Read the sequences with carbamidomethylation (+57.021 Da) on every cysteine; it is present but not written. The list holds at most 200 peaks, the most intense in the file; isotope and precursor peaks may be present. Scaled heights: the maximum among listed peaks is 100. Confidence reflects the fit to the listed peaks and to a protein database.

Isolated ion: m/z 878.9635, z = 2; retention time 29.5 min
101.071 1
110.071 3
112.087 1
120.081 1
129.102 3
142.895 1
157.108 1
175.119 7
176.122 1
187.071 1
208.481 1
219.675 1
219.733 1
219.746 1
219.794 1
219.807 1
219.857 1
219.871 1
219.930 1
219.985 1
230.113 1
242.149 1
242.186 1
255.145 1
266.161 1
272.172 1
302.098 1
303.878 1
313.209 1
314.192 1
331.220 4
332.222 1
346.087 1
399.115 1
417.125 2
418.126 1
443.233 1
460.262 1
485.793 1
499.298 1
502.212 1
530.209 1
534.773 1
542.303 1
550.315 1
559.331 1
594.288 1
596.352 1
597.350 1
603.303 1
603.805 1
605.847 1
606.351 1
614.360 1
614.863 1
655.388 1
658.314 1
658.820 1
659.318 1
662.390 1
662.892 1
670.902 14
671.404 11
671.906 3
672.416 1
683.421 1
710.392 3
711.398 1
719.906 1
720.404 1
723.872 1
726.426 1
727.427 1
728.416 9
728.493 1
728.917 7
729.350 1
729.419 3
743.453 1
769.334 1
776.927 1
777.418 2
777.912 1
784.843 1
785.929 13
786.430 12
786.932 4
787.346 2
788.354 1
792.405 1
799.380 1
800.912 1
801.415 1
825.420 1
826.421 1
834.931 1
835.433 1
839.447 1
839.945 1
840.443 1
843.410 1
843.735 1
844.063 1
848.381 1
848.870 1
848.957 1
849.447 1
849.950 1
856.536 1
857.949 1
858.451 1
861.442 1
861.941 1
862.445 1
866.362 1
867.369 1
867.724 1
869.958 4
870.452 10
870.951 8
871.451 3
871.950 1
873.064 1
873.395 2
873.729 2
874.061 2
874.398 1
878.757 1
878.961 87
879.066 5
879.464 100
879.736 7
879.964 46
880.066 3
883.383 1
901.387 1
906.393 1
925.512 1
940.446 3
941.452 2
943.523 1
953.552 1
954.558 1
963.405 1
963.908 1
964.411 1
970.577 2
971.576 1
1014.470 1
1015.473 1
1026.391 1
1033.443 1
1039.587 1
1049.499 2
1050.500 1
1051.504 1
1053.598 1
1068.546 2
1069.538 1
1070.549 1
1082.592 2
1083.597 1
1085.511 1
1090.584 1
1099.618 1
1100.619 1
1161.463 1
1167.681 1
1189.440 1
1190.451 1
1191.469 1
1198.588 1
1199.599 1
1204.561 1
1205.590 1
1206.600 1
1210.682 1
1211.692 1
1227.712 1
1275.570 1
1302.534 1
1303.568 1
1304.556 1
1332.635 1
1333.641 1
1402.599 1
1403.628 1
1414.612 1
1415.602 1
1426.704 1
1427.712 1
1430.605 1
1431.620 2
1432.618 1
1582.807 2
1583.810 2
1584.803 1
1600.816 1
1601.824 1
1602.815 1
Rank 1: AN(deam)DDLKENIAIVERR
How sure: 0.99
Other contenders: none in contention
Chemical formula: C73H125N23O27
Error: +0.5 ppm
Matched intensity: 81%
Bond coverage: 13 of 14
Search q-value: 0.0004
Measured neutral mass: 1755.912 Da
Annotated peaks: 112.087 [immonium R-NH3], 157.108 [y1-H2O], 175.119 [y1], 176.122 [y1 isotope], 187.071 [b2], 242.186 [int. LK], 302.098 [b3], 313.209 [y2-H2O], 314.192 [y2-NH3], 331.220 [y2], 332.222 [y2 isotope], 346.087 [int. N(deam)DD], 399.115 [b4-H2O], 417.125 [b4], 418.126 [b4 isotope], 443.233 [y3-NH3], 460.262 [y3], 485.793 [y8^2+], 502.212 [a5], 530.209 [b5], 542.303 [y4-NH3], 550.315 [y9^2+], 559.331 [y4], 605.847 [y10-NH3^2+], 606.351 [y10-NH3^2+ isotope], 614.360 [y10^2+], 614.863 [y10^2+ isotope], 655.388 [y5-NH3], 662.390 [y11-NH3^2+], 662.892 [y11-NH3^2+ isotope], 670.902 [y11^2+], 671.404 [y11^2+ isotope], 671.906 [y11^2+ 2nd isotope], 672.416 [y5], 719.906 [y12-NH3^2+], 720.404 [y12-NH3^2+ isotope], 726.426 [y6-NH3], 727.427 [y6-NH3 isotope], 728.416 [y12^2+], 728.917 [y12^2+ isotope], 729.419 [y12^2+ 2nd isotope], 743.453 [y6], 769.334 [b7-H2O], 776.927 [y13-H2O^2+], 777.418 [y13-NH3^2+], 785.929 [y13^2+], 786.430 [y13^2+ isotope], 786.932 [y13^2+ 2nd isotope], 787.346 [b7], 788.354 [b7 isotope], 834.931 [y14-NH3^2+], 835.433 [y14-NH3^2+ isotope], 856.536 [y7], 869.958 [prec-H2O^2+], 870.452 [prec-NH3^2+], 870.951 [prec-NH3^2+ isotope], 871.451 [prec-NH3^2+ 2nd isotope], 871.950 [prec-NH3^2+ 3rd isotope], 873.395 [a8], 874.398 [a8 isotope], 878.961 [prec^2+], 879.464 [prec^2+ isotope], 879.964 [prec^2+ 2nd isotope], 883.383 [b8-H2O], 901.387 [b8], 953.552 [y8-NH3], 954.558 [y8-NH3 isotope], 970.577 [y8], 971.576 [y8 isotope], 1014.470 [b9], 1015.473 [b9 isotope], 1082.592 [y9-NH3], 1083.597 [y9-NH3 isotope], 1085.511 [b10], 1099.618 [y9], 1100.619 [y9 isotope], 1198.588 [b11], 1199.599 [b11 isotope], 1210.682 [y10-NH3], 1211.692 [y10-NH3 isotope], 1227.712 [y10], 1426.704 [b13], 1427.712 [b13 isotope], 1582.807 [b14], 1583.810 [b14 isotope], 1584.803 [b14 2nd isotope]

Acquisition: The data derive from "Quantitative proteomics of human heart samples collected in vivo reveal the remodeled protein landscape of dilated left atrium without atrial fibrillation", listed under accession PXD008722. Sample organism: Homo sapiens. Experimental condition: material: right atrium biopsy; clinical group: mitral valve regurgitation; fraction: 8. Enzyme: trypsin. These are HCD spectra acquired on Q Exactive.